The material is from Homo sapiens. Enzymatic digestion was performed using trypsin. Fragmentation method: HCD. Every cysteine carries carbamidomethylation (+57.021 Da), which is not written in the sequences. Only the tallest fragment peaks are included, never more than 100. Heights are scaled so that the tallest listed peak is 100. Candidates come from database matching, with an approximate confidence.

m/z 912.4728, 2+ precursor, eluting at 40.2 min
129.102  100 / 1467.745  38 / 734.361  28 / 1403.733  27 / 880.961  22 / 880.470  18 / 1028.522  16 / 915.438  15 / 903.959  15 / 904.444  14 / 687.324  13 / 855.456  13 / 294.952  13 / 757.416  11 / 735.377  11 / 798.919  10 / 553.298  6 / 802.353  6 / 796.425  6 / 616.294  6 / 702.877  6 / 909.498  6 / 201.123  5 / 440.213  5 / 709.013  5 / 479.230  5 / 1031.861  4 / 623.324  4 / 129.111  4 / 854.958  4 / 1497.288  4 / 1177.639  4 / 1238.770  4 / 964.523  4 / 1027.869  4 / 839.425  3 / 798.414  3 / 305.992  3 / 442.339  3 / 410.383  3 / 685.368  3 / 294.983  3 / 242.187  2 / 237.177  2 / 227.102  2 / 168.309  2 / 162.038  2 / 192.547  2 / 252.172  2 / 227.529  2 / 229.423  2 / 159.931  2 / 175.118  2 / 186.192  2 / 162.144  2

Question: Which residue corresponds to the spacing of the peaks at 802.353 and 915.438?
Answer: Gap 113.085: leucine or isoleucine (L/I), residue mass 113.084.

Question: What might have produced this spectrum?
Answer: DLKPENVLLDAHM[+15.9949]NAK, very strong, 99%

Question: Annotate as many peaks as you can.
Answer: 129.102 (y1-H2O+), 201.123 (a2+), 440.213 (internal PENV), 479.230 (y4+), 553.298 (internal PENVL), 616.294 (y5+), 623.324 (y6-CH4SO+), 687.324 (y6+), 734.361 (y13++), 796.425 (b7+), 798.414 (y14++), 802.353 (y7+), 839.425 (b15++), 854.958 (y15++), 880.470 (precursor-CH4SO++), 903.959 (precursor-NH3++), 909.498 (b8+), 915.438 (y8+), 964.523 (y9-CH4SO+), 1028.522 (y9+), 1177.639 (y11-CH4SO+), 1403.733 (y13-CH4SO+), 1467.745 (y13+)

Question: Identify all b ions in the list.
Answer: b7, b8 and b15.